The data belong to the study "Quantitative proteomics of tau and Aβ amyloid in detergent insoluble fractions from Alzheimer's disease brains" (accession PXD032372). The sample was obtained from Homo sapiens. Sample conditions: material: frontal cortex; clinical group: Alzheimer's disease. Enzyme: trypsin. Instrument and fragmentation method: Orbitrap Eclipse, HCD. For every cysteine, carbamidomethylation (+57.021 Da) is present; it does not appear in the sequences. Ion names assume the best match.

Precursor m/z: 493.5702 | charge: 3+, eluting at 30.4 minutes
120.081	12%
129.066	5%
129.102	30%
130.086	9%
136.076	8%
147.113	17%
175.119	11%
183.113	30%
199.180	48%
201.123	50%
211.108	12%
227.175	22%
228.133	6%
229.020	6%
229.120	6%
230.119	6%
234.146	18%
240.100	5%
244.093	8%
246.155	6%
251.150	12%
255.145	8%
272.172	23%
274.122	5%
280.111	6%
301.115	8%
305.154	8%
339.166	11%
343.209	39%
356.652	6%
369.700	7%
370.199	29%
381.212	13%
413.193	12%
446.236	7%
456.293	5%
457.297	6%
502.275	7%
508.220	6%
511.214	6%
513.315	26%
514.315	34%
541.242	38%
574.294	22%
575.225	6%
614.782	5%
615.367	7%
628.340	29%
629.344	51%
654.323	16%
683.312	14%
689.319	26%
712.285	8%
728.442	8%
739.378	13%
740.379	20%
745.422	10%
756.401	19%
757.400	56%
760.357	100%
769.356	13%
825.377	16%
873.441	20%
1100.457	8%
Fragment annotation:
y4	541.24
y1-H2O	129.10
y2	234.15
y1	147.11
b7	825.38
y5	654.32
y11++	683.31
y3	381.21
y6	769.36
b7++	413.19
immonium F	120.08
b2	251.15
y1-NH3	130.09
b5++	305.15
y9	1100.46
y10++	614.78
Best hit: LHKDDTDICFSK
Match confidence: 99%
Other possibilities: none found
PTMs: only the fixed ones | Chemical formula: C63H99N17O22S | Calculated mass: 1477.6871 Da | Matched intensity: 22% | Organism: Homo sapiens